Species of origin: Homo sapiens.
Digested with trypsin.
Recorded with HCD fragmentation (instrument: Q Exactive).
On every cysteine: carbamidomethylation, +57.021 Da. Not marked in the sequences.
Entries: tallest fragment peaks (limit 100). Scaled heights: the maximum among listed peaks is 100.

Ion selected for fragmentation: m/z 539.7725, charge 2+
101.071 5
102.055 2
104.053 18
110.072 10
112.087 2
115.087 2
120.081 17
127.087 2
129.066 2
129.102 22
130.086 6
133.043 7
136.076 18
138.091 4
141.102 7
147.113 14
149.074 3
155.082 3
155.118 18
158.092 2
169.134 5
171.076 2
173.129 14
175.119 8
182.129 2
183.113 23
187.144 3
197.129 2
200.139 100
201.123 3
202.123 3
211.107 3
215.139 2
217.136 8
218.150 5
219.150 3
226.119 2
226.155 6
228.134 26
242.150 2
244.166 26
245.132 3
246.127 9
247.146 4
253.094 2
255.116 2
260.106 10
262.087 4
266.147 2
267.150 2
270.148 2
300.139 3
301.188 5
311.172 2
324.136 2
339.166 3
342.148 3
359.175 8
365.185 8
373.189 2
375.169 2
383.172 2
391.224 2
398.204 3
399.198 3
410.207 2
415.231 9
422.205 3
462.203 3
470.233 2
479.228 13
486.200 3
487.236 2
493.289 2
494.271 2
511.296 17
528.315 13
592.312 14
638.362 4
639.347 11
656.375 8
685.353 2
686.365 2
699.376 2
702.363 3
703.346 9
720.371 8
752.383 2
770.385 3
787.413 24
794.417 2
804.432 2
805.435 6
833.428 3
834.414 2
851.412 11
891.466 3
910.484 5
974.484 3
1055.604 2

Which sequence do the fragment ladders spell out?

Charge 2+ and m/z 539.7725 put the neutral mass of the precursor at 1077.530 Da.

The y series is read from the C-terminus and starts from water plus a proton (19.018):
y1 147.113: +128.095 = K
y2 218.150: +71.037 = A
y3 365.185: +147.035 = M(+15.99)
y4 479.228: +114.043 = N
y5 592.312: +113.084 = L/I
y6 720.371: +128.059 = Q
y7 851.412: +131.041 = M
From the end of the y ladder to the whole peptide (MH+): 227.13 = a gap, perhaps A + R, or L/I + N, or Q + V

b series | from N-terminus | start H+ (1.007):
b2 228.134: +227.127 = a gap, perhaps A + R, or L/I + N, or Q + V
b3 359.175: +131.041 = M
b4 487.236: +128.061 = Q

Reading, N- to C-terminus: <227.127>MQLNM[+15.9949]AK (unresolved stretches are given as masses). Read L as L or I.

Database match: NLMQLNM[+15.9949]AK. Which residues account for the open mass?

- NL: calculated 227.127, observed 227.127
Peptide mass: 1077.531 Da (calculated).

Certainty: 99%
Annotated peaks:
101.071 imm(Q)
104.053 imm(M)
129.102 y1-H2O+
130.086 y1-NH3+
147.113 y1+
200.139 a2+
201.123 y2-NH3+
211.107 b2-NH3+
218.150 y2+
228.134 b2+
301.188 y3-CH4SO+
342.148 b3-NH3+
359.175 b3+
365.185 y3+
373.189 int. LMQ
375.169 int. LNM[+15.9949]
415.231 y4-CH4SO+
462.203 y4-NH3+
479.228 y4+
487.236 b4+
528.315 y5-CH4SO+
592.312 y5+
656.375 y6-CH4SO+
703.346 y6-NH3+
720.371 y6+
787.413 y7-CH4SO+
851.412 y7+